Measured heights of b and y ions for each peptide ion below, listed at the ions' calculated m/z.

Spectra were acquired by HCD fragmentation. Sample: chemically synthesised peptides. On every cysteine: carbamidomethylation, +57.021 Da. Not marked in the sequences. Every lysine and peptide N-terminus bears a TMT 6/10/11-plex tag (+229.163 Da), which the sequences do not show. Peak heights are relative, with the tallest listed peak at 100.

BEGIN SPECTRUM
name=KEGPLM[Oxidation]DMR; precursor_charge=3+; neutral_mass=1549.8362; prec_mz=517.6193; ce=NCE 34
|m/z|int [%]|annotation|
|-----|-----|-----|
|175.119|10|y1|
|294.218|2|b1++|
|306.159|100|y2|
|358.739|9|b2++|
|387.250|6|b3++|
|435.776|1|b4++|
|492.318|8|b5++|
|565.836|2|b6++|
|623.349|40|b7++|
|688.870|1|b8++|
END SPECTRUM

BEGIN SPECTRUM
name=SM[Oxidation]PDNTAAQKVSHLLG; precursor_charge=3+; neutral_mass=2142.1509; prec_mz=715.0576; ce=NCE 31
|m/z|int [%]|annotation|
|-----|-----|-----|
|189.123|7|y2|
|302.207|4|y3|
|317.202|7|b1|
|439.266|33|y4|
|464.238|27|b2|
|526.298|22|y5|
|591.364|9|y9++|
|625.367|11|y6|
|626.882|9|y10++|
|676.317|24|b4|
|734.428|16|y12++|
|759.903|69|b10++|
|790.360|11|b5|
|809.437|82|b11++|
|840.468|13|y14++|
|852.953|100|b12++|
|891.408|16|b6|
|921.483|27|b13++|
|982.625|9|y7|
|1033.482|7|b8|
|1181.720|13|y9|
END SPECTRUM

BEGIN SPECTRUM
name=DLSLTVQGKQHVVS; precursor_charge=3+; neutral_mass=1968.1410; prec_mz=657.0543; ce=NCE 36
|m/z|int [%]|annotation|
|-----|-----|-----|
|205.118|1|y2|
|345.197|5|b1|
|441.246|7|y4|
|458.281|5|b2|
|545.313|20|b3|
|556.325|100|y8++|
|658.397|32|b4|
|700.929|49|b9++|
|756.441|11|y12++|
|759.445|51|b5|
|764.959|95|b10++|
|833.488|12|b11++|
|858.513|18|b6|
|883.022|3|b12++|
|983.584|9|y7|
|986.572|7|b7|
|1111.642|3|y8|
END SPECTRUM

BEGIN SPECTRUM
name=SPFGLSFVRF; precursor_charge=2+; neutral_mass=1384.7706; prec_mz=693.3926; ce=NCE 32
|m/z|int [%]|annotation|
|-----|-----|-----|
|317.202|75|b1|
|561.323|5|b3|
|610.853|40|b9++|
|618.345|15|b4|
|655.356|5|y5|
|731.429|20|b5|
|818.461|25|b6|
|825.462|15|y7|
|965.529|25|b7|
|972.530|10|y8|
|1064.598|15|b8|
|1069.583|100|y9|
END SPECTRUM

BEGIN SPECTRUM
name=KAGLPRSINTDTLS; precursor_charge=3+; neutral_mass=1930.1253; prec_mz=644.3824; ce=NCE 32
|m/z|int [%]|annotation|
|-----|-----|-----|
|106.050|4|y1|
|219.134|13|y2|
|294.218|4|b1++|
|329.736|1|b2++|
|358.247|4|b3++|
|414.789|9|b4++|
|541.366|3|b6++|
|584.882|1|b7++|
|587.428|1|b1|
|641.424|1|b8++|
|698.445|7|b9++|
|748.969|6|b10++|
|806.483|100|b11++|
|828.571|1|b4|
|857.007|75|b12++|
|913.549|6|b13++|
|1103.569|1|y10|
END SPECTRUM

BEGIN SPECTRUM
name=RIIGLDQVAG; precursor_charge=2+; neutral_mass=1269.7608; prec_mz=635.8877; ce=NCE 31
|m/z|int [%]|annotation|
|-----|-----|-----|
|147.076|7|y2|
|246.145|3|y3|
|374.203|2|y4|
|386.271|2|b1|
|391.776|2|b5++|
|449.290|100|b6++|
|513.319|82|b7++|
|562.853|86|b8++|
|598.372|54|b9++|
|612.439|3|b3|
|782.545|2|b5|
|897.572|8|b6|
|1025.630|11|b7|
|1124.699|3|b8|
END SPECTRUM

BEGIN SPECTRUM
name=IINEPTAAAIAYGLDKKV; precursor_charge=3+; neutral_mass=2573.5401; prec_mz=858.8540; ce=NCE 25
|m/z|int [%]|annotation|
|-----|-----|-----|
|343.254|25|b1|
|416.805|100|y3++|
|456.338|12|b2|
|474.318|5|y4++|
|475.344|4|y2|
|559.371|8|y6++|
|570.381|4|b3|
|640.903|11|y7++|
|676.421|8|y8++|
|699.424|19|b4|
|732.963|4|y9++|
|804.000|5|y11++|
|832.602|4|y3|
|839.519|5|y12++|
|938.569|26|y14++|
|1003.090|6|y15++|
|1050.609|7|b16++|
|1060.112|12|y16++|
|1110.636|5|b9|
|1116.654|22|y17++|
|1117.734|14|y6|
|1280.798|7|y7|
|1742.953|7|b15|
END SPECTRUM

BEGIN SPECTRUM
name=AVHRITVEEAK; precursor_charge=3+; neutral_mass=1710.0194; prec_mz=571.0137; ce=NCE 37
|m/z|int [%]|annotation|
|-----|-----|-----|
|301.207|35|b1|
|347.222|61|b4++|
|376.276|75|y1|
|400.276|39|b2|
|447.313|74|y2|
|537.335|31|b3|
|568.343|42|b8++|
|576.355|81|y3|
|632.864|34|b9++|
|656.383|29|y9++|
|668.383|18|b10++|
|705.398|100|y4|
|705.917|35|y10++|
|804.466|38|y5|
|905.514|44|y6|
|1018.598|25|y7|
END SPECTRUM

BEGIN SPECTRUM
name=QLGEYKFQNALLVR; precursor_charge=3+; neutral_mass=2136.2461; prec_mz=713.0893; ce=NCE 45
|m/z|int [%]|annotation|
|-----|-----|-----|
|120.081|21|imm(F)|
|175.119|100|y1|
|274.187|13|y2|
|358.229|86|b1|
|387.271|11|y3|
|471.313|18|b2|
|500.355|7|y4|
|528.334|13|b3|
|571.393|9|y5|
|589.353|27|b6++|
|657.377|25|b4|
|662.887|9|b7++|
|685.436|7|y6|
|726.916|11|b8++|
|740.945|1|y10++|
|783.938|22|b9++|
|805.467|7|y11++|
|813.494|5|y7|
|819.456|8|b10++|
|820.440|12|b5|
|833.978|2|y12++|
|890.520|2|y13++|
|960.562|7|y8|
END SPECTRUM

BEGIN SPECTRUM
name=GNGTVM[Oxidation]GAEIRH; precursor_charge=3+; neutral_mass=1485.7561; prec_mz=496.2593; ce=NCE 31
|m/z|int [%]|annotation|
|-----|-----|-----|
|156.077|37|y1|
|213.135|2|y3++|
|277.656|3|y4++|
|312.178|9|y2|
|313.174|7|y5++|
|341.685|11|y6++|
|401.235|4|b2|
|415.203|41|y7++|
|425.262|29|y3|
|458.256|13|b3|
|464.737|5|y8++|
|554.305|33|y4|
|559.304|95|b4|
|625.342|18|y5|
|658.372|84|b5|
|666.351|13|b11++|
|682.363|100|y6|
|805.408|3|b6|
|829.398|44|y7|
|862.429|4|b7|
|928.467|3|y8|
END SPECTRUM

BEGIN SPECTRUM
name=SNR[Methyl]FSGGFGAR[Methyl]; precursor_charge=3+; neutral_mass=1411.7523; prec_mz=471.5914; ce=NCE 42
|m/z|int [%]|annotation|
|-----|-----|-----|
|189.135|100|y1|
|260.172|5|y2|
|301.185|11|b3++|
|317.202|44|b1|
|418.235|2|b5++|
|431.245|22|b2|
|446.746|3|b6++|
|464.262|10|y4|
|475.256|27|b7++|
|491.764|5|y9++|
|521.283|18|y5|
|548.786|26|y10++|
|577.301|32|b9++|
|578.305|52|y6|
|612.820|8|b10++|
|665.337|66|y7|
|812.405|36|y8|
|1153.595|3|b9|
END SPECTRUM

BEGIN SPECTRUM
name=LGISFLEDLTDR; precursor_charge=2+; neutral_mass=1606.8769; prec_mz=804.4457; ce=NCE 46
|m/z|int [%]|annotation|
|-----|-----|-----|
|175.119|100|y1|
|290.146|9|y2|
|343.254|31|b1|
|391.194|7|y3|
|400.276|53|b2|
|504.278|52|y4|
|513.360|24|b3|
|600.392|37|b4|
|619.305|11|y5|
|747.460|21|b5|
|748.347|1|y6|
|860.544|6|b6|
|861.431|1|y7|
|989.587|3|b7|
|1008.500|1|y8|
|1095.532|2|y9|
|1104.614|6|b8|
|1265.637|2|y11|
END SPECTRUM